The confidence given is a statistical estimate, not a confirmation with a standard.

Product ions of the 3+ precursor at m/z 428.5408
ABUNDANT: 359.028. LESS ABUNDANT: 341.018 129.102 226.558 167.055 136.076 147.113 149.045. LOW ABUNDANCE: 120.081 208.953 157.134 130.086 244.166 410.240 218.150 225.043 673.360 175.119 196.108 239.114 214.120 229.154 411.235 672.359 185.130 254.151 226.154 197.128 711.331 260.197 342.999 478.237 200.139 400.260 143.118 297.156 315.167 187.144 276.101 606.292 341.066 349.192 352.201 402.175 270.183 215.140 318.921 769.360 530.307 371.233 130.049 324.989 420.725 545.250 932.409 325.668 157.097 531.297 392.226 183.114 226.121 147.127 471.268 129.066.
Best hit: LTHYYGAEMAK, 90%
Elemental formula: C58H86N14O17S
Calculated monoisotopic mass: 1282.6016 Da
Precursor mass error: -0.8 ppm
Explained intensity: 21%
Bonds covered: 8 of 10
Organism: Fervidobacterium changbaicum
Identified fragments: {"y1-H2O": 129.10, "y1-NH3": 130.09, "immonium Y": 136.08, "y1": 147.11, "a2": 187.14, "b2-H2O": 197.13, "y2-H2O": 200.14, "b2": 215.14, "y2": 218.15, "y3": 349.19, "b3": 352.20, "y4": 478.24, "y6": 606.29, "y7": 769.36, "y8": 932.41}

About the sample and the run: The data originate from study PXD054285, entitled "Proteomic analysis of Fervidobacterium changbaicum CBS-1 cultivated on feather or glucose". Species sampled: Fervidobacterium changbaicum. Digest: trypsin. Instrument used: Orbitrap Exploris 480.